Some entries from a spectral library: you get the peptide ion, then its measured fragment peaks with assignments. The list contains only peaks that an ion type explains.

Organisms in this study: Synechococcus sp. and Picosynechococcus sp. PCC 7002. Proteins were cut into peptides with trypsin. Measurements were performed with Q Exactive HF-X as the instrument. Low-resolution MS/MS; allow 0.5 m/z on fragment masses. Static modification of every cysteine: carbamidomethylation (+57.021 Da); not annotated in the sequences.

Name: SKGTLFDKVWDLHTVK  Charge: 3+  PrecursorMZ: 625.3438
216.3 4 b2+
449.7 2 y7++
489.0 7 b9++
616.3 18 b6-H2O+
712.4 9 y6+
749.5 4 b7+
750.8 8 y12++
764.7 4 b13++
821.0 13 y14-H2O++
830.3 100 y14++
864.4 6 b15++
877.4 5 b8+
898.5 11 y7+
899.4 6 y7+ iso1
997.5 3 y8+
998.6 1 y8+ iso1
Reliability: secure, 99%

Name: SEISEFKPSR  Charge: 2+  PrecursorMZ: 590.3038
189.2 3 a2+
199.1 1 b2-H2O+
217.1 13 b2+
312.2 3 b3-H2O+
317.9 4 y5++
330.1 5 b3+
359.3 47 y3+
360.3 4 y3+ iso1
425.9 35 y7++
482.4 100 y8++
487.3 27 y4+
581.2 45 parent-H2O++
634.4 48 y5+
635.4 12 y5+ iso1
675.3 5 b6-H2O+
693.2 8 b6+
763.4 22 y6+
764.5 5 y6+ iso1
850.5 48 y7+
851.5 25 y7+ iso1
918.5 3 b8+
963.5 16 y8+
964.6 8 y8+ iso1
Reliability: secure, 99%